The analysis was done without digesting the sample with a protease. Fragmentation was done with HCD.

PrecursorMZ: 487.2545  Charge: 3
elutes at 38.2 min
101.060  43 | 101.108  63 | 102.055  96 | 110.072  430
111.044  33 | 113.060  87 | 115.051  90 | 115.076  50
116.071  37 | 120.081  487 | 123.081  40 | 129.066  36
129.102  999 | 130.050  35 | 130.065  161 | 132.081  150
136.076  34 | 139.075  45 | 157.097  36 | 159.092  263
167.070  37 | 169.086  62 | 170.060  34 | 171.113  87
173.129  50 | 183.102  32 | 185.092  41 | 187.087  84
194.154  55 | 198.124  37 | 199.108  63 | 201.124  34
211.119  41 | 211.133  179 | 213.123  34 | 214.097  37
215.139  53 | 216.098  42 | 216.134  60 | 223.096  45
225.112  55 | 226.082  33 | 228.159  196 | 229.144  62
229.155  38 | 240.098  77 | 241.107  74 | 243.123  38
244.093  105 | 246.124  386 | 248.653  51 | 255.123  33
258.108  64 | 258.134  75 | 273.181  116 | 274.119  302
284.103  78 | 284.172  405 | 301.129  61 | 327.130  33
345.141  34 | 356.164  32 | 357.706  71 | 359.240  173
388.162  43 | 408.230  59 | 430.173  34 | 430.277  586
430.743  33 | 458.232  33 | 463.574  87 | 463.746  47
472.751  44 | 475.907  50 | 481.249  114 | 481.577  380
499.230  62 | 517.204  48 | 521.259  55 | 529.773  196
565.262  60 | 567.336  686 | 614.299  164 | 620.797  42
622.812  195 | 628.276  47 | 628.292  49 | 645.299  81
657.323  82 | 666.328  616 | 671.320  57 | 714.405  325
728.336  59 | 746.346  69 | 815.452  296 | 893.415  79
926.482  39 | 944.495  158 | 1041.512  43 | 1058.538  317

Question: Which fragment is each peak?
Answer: 101.108 a1, 102.055 Imm-E, 110.072 Imm-H, 120.081 Imm-F, 159.092 Imm-W, 198.124 b2-H2O, 199.108 b2-NH3, 216.098 internal NE-CO, 216.134 b2, 226.082 internal NE-H2O, 244.093 internal NE, 246.124 internal SW-CO, 274.119 internal SW, 284.172 y5^2, 301.129 internal WN, 327.130 internal NET-H2O, 345.141 internal NET, 357.706 y6^2, 359.240 y3, 388.162 internal SWN, 408.230 y7^2, 430.173 internal WNE, 430.277 y4, 463.746 y8-H2O^2, 472.751 y8^2, 481.249 prec-H2O^3, 481.577 prec-NH3^3, 499.230 b4-NH3, 517.204 internal SWNE, 521.259 y9-NH3^2, 529.773 y9^2, 567.336 y5, 614.299 y10-NH3^2, 620.797 b10-NH3^2, 622.812 y10^2, 628.276 b5-NH3, 645.299 b5, 657.323 y11-H2O^2, 666.328 y11^2, 714.405 y6, 728.336 b6-H2O, 746.346 b6, 815.452 y7, 893.415 b7, 926.482 y8-H2O, 944.495 y8, 1041.512 y9-NH3, 1058.538 y9

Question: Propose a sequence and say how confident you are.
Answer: KSWNETFHARLA
Confidence in the match: 0.99
Competing matches: none close

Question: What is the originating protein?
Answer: ATP synthase peripheral stalk subunit d, mitochondrial (Atp5pd, Q9DCX2), residues 32 to 43.

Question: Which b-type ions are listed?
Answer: b2, b5, b6 and b7.

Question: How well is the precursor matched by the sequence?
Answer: The mass error is +3.3 ppm, as the calculated m/z is 487.2529.

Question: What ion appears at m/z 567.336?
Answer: The ion y5 gives the peak at m/z 567.336; it corresponds to the last 5 residues (HARLA), charge 1+.